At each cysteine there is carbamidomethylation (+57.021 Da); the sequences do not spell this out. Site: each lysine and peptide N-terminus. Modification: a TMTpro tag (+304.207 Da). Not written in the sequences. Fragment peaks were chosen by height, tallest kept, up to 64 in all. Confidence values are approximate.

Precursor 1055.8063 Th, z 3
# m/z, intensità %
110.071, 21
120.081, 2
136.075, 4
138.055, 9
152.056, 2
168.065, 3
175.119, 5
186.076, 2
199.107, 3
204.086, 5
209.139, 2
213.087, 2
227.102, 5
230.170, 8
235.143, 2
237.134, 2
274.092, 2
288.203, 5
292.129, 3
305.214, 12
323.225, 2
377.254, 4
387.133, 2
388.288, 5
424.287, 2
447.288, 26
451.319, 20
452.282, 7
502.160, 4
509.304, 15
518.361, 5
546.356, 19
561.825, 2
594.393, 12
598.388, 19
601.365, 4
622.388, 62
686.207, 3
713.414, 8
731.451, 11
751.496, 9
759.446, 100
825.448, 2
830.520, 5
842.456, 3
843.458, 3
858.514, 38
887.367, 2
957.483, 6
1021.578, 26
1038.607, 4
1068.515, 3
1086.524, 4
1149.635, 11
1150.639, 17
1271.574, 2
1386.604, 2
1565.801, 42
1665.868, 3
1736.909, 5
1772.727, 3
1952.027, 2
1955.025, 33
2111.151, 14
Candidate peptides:
- FGIHVYQFPECDS(ph)DEDEDFK 99%
Modified residues: phosphorylation on S13
Molecular formula: C126[13C]14H200N27[15N]4O48PS
Calculated monoisotopic mass: 3164.3971 Da
Explained intensity: 61%
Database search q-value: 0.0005
Measured neutral mass: 3164.397 Da
Assignments: 110.071 is imm(H); 120.081 is imm(F); 136.075 is imm(Y); 199.107 is internal PE-CO; 209.139 is internal HV-CO; 227.102 is internal PE; 237.134 is internal HV; 292.129 is internal YQ; 305.214 is cleaved tag; 387.133 is internal PEC; 424.287 is a1; 451.319 is y1; 452.282 is b1; 502.160 is internal PECD; 509.304 is b2; 594.393 is a3; 598.388 is y2; 622.388 is b3; 713.414 is y3; 731.451 is a4; 759.446 is b4; 830.520 is a5; 842.456 is y4; 858.514 is b5; 957.483 is y5; 1021.578 is b6; 1068.515 is y6-H2O; 1086.524 is y6; 1149.635 is b7

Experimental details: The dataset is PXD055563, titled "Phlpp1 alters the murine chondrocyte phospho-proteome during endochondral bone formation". organism=Mus musculus. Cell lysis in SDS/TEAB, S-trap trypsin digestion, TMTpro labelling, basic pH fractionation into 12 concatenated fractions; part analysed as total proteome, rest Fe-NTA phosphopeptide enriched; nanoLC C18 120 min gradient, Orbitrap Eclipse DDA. The protein sample was treated with trypsin for digestion.